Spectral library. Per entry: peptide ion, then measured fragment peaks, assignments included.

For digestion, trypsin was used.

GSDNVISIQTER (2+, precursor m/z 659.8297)
103.115	25	?
110.071	236	?
120.081	123	?
126.056	120	?
127.068	38	?
129.100	209	?
138.056	33	?
145.064	30	?
147.109	61	?
156.097	48	?
171.105	92	?
175.119	125	y1
183.126	29	?
186.115	45	?
199.101	46	?
201.134	29	?
204.093	38	?
212.099	45	?
214.119	26	internal NV
217.127	35	?
226.117	27	?
230.084	84	?
240.102	43	?
242.103	63	?
260.104	24	?
271.142	69	?
311.132	25	?
329.120	51	?
357.120	50	?
359.172	26	?
374.130	63	b4
405.210	41	y3
410.167	31	?
428.178	130	?
438.165	45	?
445.205	67	a5
456.173	116	b5-NH3
473.199	106	b5
516.245	24	y4-NH3
523.249	22	?
533.269	93	y4
541.262	71	?
628.307	24	?
633.296	161	?
637.320	36	?
641.337	73	?
646.352	105	y5
733.383	728	y6
772.380	29	?
820.409	26	?
828.457	39	y7-H2O
846.469	999	y7
856.455	40	?
869.424	90	?
919.482	22	?
945.542	113	y8
1016.487	31	?
1056.533	32	?
1059.587	48	y9
1299.633	24	?
1524.678	23	?
1625.718	28	?
1744.778	33	?
1762.778	39	?
Reliability: 0.90

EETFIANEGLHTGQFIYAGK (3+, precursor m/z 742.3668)
102.055	122	a1
110.071	111	Imm-H
115.086	78	?
120.081	738	Imm-F
129.100	999	?
136.076	142	Imm-Y
143.103	93	?
147.110	162	?
156.149	227	?
159.099	111	?
174.160	292	?
204.133	243	y2
213.094	95	?
221.130	224	internal TF-CO
231.097	247	a2
233.167	80	?
241.082	125	b2-H2O
249.125	127	internal TF
259.094	183	b2
275.172	198	y3
320.124	97	?
324.119	88	?
342.130	264	b3-H2O
360.141	85	b3
438.236	286	y4
443.193	162	?
461.203	107	?
471.187	77	?
489.197	128	b4-H2O
517.357	130	?
650.350	87	?
665.359	190	?
671.365	383	?
724.364	102	?
779.361	120	?
785.406	95	?
807.402	87	?
878.439	156	?
883.465	156	y8
893.470	94	?
908.429	77	?
950.494	127	?
984.510	317	y9
1013.423	276	?
1036.479	70	?
1055.489	104	?
1121.573	407	y10
1126.507	152	?
1168.573	215	?
1183.527	647	?
1291.673	116	?
1291.677	107	y12
1296.618	71	?
1402.693	74	?
1402.714	107	y13-H2O
1411.705	76	?
1420.718	79	y13
1534.767	242	y14
1587.784	182	y15-H2O
1605.805	809	y15
1699.841	119	?
1718.886	430	y16
1865.958	148	y17
1966.003	104	?
Reliability: 0.99

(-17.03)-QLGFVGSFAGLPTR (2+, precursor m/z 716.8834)
102.055	44	?
110.071	37	?
120.080	749	Imm-F
129.102	94	?
136.075	98	?
143.118	20	internal LG-CO
147.098	64	?
159.092	41	?
166.087	17	?
171.112	26	internal LG
173.129	54	?
175.118	71	y1
177.102	105	internal GF-CO
183.149	19	?
187.107	25	?
197.129	28	a2
199.118	71	?
201.122	57	?
205.098	22	internal GF
217.099	49	?
219.151	16	?
225.124	27	b2
229.155	41	?
234.108	22	?
242.151	27	internal AGL
254.149	21	a3
258.124	66	?
284.124	32	?
294.178	17	?
329.158	23	?
356.194	56	y3-NH3
373.220	259	y3
397.207	41	?
401.219	328	a4
425.314	36	?
429.215	229	b4
500.289	95	a5
528.285	100	b5
537.230	79	?
543.325	163	y5
565.228	315	?
571.288	48	?
581.271	52	?
585.303	67	b6
588.307	40	?
599.290	107	?
606.308	61	?
614.360	160	y6
617.295	100	?
624.319	65	?
627.287	70	?
645.284	118	?
654.319	37	b7-H2O
670.326	73	?
761.433	175	y7
848.460	143	y8
887.472	67	y9-H2O
905.484	999	y9
1004.549	243	y10
Reliability: 0.99